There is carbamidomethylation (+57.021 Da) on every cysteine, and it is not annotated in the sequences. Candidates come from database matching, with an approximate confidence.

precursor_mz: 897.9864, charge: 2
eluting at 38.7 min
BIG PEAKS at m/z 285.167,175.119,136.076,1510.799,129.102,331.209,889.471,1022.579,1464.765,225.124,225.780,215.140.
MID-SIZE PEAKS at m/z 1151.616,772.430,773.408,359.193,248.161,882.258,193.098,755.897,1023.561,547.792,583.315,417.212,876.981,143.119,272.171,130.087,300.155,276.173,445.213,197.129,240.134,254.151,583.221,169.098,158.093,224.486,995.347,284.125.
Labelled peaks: 136.08 = imm. Y; 158.09 = y1-NH3; 175.12 = y1; 285.17 = b3; 300.16 = internal VAE; 331.21 = y3; 547.79 = b10^2; 583.32 = b11^2; 755.90 = y14^2; 772.43 = y8; 889.47 = parent-NH3^2; 1022.58 = y10; 1151.62 = y11; 1464.77 = b14; 1510.80 = y14
First choice: AGRPYVEHIAAVAEGVR, 99%
PTMs: none | Chemical formula: C79H127N25O23 | Error: +2.6 ppm | Matched intensity: 54%

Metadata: The sample derives from Streptomyces peucetius subsp. caesius. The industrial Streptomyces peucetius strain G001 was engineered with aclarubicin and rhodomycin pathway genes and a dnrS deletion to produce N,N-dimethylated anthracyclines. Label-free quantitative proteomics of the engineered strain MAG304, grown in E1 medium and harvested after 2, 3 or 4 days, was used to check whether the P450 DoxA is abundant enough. The peptides result from digestion with trypsin. Fragmentation by HCD; spectra measured on Q Exactive HF.